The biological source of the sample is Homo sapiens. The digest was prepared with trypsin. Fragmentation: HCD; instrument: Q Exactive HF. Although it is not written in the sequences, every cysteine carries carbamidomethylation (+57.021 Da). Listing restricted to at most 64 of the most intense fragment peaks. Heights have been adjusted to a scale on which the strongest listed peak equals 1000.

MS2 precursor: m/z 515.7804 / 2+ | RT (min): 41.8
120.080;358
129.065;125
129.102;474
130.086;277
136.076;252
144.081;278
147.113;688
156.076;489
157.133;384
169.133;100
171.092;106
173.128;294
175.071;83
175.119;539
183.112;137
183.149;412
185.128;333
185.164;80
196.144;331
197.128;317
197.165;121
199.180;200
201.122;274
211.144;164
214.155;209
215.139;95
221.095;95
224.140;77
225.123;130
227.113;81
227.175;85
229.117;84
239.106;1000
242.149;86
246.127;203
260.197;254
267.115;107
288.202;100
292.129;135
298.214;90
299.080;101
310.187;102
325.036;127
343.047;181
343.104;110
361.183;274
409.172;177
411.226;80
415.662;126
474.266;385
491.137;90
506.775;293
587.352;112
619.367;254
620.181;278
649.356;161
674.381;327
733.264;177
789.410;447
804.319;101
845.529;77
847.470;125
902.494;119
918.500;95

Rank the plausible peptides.
  QLDSLLGER: confident, 99%

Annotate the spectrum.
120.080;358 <?>
129.065;125 <?>
129.102;474 <?>
130.086;277 <?>
136.076;252 <?>
144.081;278 <?>
147.113;688 <?>
156.076;489 <?>
157.133;384 <?>
169.133;100 <?>
171.092;106 <?>
173.128;294 <?>
175.071;83 <?>
175.119;539 <y1>
183.112;137 <?>
183.149;412 <?>
185.128;333 <?>
185.164;80 <?>
196.144;331 <?>
197.128;317 <?>
197.165;121 <?>
199.180;200 <?>
201.122;274 <?>
211.144;164 <?>
214.155;209 <a2>
215.139;95 <?>
221.095;95 <?>
224.140;77 <b2-H2O>
225.123;130 <b2-NH3>
227.113;81 <?>
227.175;85 <?>
229.117;84 <?>
239.106;1000 <?>
242.149;86 <b2>
246.127;203 <?>
260.197;254 <?>
267.115;107 <?>
288.202;100 <?>
292.129;135 <?>
298.214;90 <?>
299.080;101 <?>
310.187;102 <?>
325.036;127 <?>
343.047;181 <?>
343.104;110 <?>
361.183;274 <y3>
409.172;177 <?>
411.226;80 <?>
415.662;126 <?>
474.266;385 <y4>
491.137;90 <?>
506.775;293 <precursor-H2O^2>
587.352;112 <y5>
619.367;254 <?>
620.181;278 <?>
649.356;161 <?>
674.381;327 <y6>
733.264;177 <?>
789.410;447 <y7>
804.319;101 <?>
845.529;77 <?>
847.470;125 <?>
902.494;119 <y8>
918.500;95 <?>